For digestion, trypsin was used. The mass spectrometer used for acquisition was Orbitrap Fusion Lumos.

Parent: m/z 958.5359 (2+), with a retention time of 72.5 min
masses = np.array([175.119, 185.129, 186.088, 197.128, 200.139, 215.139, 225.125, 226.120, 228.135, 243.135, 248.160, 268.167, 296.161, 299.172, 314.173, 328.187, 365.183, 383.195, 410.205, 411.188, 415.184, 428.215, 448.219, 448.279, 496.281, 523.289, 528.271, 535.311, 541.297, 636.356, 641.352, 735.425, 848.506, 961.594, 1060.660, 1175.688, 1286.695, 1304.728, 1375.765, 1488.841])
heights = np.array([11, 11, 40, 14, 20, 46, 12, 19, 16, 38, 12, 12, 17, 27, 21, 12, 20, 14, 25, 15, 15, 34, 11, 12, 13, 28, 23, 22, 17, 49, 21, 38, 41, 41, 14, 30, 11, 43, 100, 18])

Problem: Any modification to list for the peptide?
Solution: No modifications to list.

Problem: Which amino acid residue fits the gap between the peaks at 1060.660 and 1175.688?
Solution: Gap of 115.028 observed, consistent with residue mass 115.027 for aspartate (D).

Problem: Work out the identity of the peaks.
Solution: y2 +TK = 248.160, y4 +SL = 448.279, y5 +S = 535.311, y6 +T = 636.356, y7 +V = 735.425, y8 +I = 848.506, y9 +I = 961.594, y10 +V = 1060.660, y11 +D = 1175.688, y12 +E = 1304.728, y13 +A = 1375.765, y14 +I = 1488.841, b2 +EL = 243.135, b3 +A = 314.173, b4 +N = 428.215, b5 +I = 541.297, b2-H2O = 225.125, b3-H2O = 296.161, b4-H2O = 410.205, b4-NH3 = 411.188, b5-H2O = 523.289, a2 = 215.139, int LA = 185.129, int AN = 186.088, int NI-CO = 200.139, int NI = 228.135, int LAN = 299.172, int DVI = 328.187, int AEDV = 415.184

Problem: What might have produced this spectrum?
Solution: ELANIAEDVIIVTSSLTK
Reliability: 99%

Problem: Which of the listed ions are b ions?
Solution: b2, b3, b4 and b5.